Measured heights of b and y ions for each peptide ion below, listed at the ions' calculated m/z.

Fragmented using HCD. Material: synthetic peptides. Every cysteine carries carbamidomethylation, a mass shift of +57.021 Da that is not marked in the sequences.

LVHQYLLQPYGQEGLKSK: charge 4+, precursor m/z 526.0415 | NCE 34
147.1128 9 y1
234.1448 18 y2
321.1739 3 b5^2
350.2187 10 b3
362.2398 11 y3
369.5329 18 y10^3
377.7159 6 b6^2
395.2269 1 y7^2
423.7376 12 y8^2
434.2580 2 b7^2
475.3239 3 y4
478.2773 18 b4
505.2693 21 y9^2
532.3453 16 y5
553.7957 100 y10^2
623.3403 2 b16^3
641.3406 46 b5
656.8561 5 b11^2
661.3879 12 y6
754.4246 56 b6
789.4465 4 y7
846.4680 42 y8
867.5087 18 b7
995.5673 2 b8
1009.5313 22 y9
1106.5841 4 y10

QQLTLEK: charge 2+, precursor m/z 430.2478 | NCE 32
147.1128 100 y1
257.1244 9 b2
276.1554 64 y2
370.2085 2 b3
389.2395 60 y3
490.2871 100 y4
603.3712 73 y5
713.3828 7 b6
731.4298 7 y6

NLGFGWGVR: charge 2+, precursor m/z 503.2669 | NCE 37
175.1190 13 y1
228.1343 23 b2
274.1874 2 y2
285.1557 6 b3
331.2088 11 y3
517.2881 7 y4
574.3096 28 y5
721.3780 19 y6
778.3995 100 y7
891.4835 3 y8

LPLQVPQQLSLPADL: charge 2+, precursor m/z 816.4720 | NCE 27
211.1441 1 b2
247.1288 5 y2
318.1660 2 y3
415.2187 100 y4
452.2867 3 b4
528.3028 7 y5
551.3552 16 b5
776.4665 3 b7
904.5251 7 b8
1017.6091 7 b9
1081.5887 3 y10
1104.6411 9 b10
1217.7252 29 b11

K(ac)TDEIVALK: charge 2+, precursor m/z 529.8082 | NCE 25
147.1128 22 y1
260.1969 16 y2
272.1605 42 b2
331.2340 28 y3
387.1874 8 b3
430.3024 16 y4
516.2300 10 b4
543.3865 11 y5
629.3141 12 b5
672.4291 13 y6
728.3825 9 b6
787.4560 100 y7
799.4196 11 b7
888.5037 52 y8
912.5037 9 b8

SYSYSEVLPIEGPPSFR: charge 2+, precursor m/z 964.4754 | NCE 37
175.1190 10 y1
251.1026 27 b2
322.1874 3 y2
338.1347 15 b3
409.2194 1 y3
506.2722 2 y4
603.3250 13 y5
660.3464 52 y6
717.2726 1 b6
789.3890 8 y7
902.4730 3 y8
999.5258 100 y9
1112.6099 30 y10
1211.6783 13 y11
1340.7208 6 y12
1427.7529 10 y13
1590.8163 2 y14
1677.8483 2 y15

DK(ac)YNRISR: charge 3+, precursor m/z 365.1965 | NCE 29
175.1190 7 y1
262.1510 7 y2
266.1717 4 y4^2
286.1397 4 b2
323.1932 29 y5^2
375.2350 7 y3
404.7249 100 y6^2
489.7776 11 y7^2

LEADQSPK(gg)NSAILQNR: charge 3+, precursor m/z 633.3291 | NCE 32
175.1190 9 y1
243.1339 62 b2
289.1619 12 y2
314.1711 7 b3
417.2205 34 y3
429.1980 6 b4
530.3045 83 y4
557.2566 3 b5
579.3229 3 y9^2
627.8493 100 y10^2
643.3886 66 y5
644.2886 6 b6
671.3653 23 y11^2
714.4257 37 y6
741.3414 5 b7
801.4577 45 y7
828.4266 12 y14^2
915.5007 52 y8
1157.6385 8 y9
1254.6913 29 y10
1341.7234 8 y11

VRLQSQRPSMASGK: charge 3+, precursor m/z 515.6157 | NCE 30
147.1128 36 y1
204.1343 21 y2
256.1768 4 b2
291.1663 13 y3
339.1680 4 y7^2
362.2034 3 y4
434.7592 22 b7^2
481.2478 4 y9^2
493.2439 2 y5
497.3195 3 b4
524.7639 3 y10^2
526.8016 7 b9^2
580.2759 3 y6
584.3515 3 b5
588.7932 5 y11^2
592.3218 18 b10^2
627.8404 36 b11^2
645.3351 18 y12^2
671.3564 57 b12^2
677.3287 18 y7
699.8672 100 b13^2

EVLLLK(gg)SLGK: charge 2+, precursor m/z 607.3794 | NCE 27
147.1128 8 y1
204.1343 22 y2
229.1183 44 b2
317.2183 6 y3
342.2024 36 b3
380.2398 4 y6^2
404.2504 28 y4
436.7818 13 y7^2
455.2864 16 b4
493.3239 40 y8^2
542.8581 4 y9^2
568.3705 6 b5
646.3882 68 y5
759.4723 100 y6
810.5084 5 b6
872.5564 72 y7
897.5404 2 b7
985.6404 59 y8
1010.6245 5 b8
1067.6459 3 b9

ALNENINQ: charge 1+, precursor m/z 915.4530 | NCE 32
185.1284 41 b2
261.1194 96 y2
299.1714 80 b3
428.2140 84 b4
542.2569 100 b5
655.3409 98 b6

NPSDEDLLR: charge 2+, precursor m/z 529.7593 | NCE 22
175.1190 9 y1
212.1030 18 b2
288.2030 16 y2
299.1350 2 b3
401.2871 9 y3
414.1619 3 b4
424.2114 6 y7^2
472.7378 100 y8^2
516.3140 10 y4
543.2045 1 b5
645.3566 10 y5
658.2314 2 b6
760.3835 18 y6
847.4156 30 y7
944.4683 3 y8

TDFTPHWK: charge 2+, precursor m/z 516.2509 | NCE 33
147.1128 35 y1
217.0819 60 b2
284.1555 4 y4^2
333.1921 46 y2
334.6794 3 y5^2
364.1503 14 b3
408.2136 5 y6^2
465.1980 5 b4
465.7271 4 y7^2
470.2510 36 y3
567.3038 100 y4
668.3515 24 y5
699.3097 3 b6
815.4199 47 y6
930.4468 20 y7

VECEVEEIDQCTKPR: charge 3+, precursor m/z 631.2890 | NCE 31
175.1190 4 y1
229.1183 54 b2
272.1717 33 y2
389.1489 29 b3
395.2054 6 y6^2
400.2667 8 y3
452.7189 10 y7^2
501.3144 8 y4
509.2609 12 y8^2
518.1915 15 b4
573.7822 22 y9^2
617.2599 2 b5
638.3035 60 y10^2
661.3450 14 y5
687.8377 52 y11^2
746.3026 2 b6
752.3590 37 y12^2
789.4036 22 y6
832.3743 100 y13^2
875.3452 5 b7
896.8956 29 y14^2
904.4305 39 y7
1017.5146 20 y8
1146.5571 17 y9
1275.5997 22 y10
1374.6682 7 y11